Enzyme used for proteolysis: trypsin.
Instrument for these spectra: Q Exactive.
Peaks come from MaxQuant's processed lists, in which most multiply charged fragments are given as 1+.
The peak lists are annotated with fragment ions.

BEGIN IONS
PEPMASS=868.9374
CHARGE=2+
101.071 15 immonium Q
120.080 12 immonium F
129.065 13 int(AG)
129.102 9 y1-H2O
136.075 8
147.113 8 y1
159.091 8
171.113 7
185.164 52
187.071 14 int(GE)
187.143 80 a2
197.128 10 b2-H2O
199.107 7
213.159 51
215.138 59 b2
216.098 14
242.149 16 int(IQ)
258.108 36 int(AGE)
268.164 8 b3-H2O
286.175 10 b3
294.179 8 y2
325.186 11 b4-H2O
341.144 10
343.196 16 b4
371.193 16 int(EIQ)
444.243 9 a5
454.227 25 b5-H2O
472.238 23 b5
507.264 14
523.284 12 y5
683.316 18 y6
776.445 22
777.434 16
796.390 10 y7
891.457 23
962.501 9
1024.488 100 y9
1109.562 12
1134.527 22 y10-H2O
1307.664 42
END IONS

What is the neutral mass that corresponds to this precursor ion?
The value is 1735.860 Da, the product of (m/z − 1.00728) and 2.

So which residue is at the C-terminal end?
Lysine [K].

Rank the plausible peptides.
TLAGEIQPMLC[+57.0215]GTAFK
Match confidence: very strong

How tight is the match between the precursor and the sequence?
Error in ppm: -2.0 (calculated m/z 868.9391).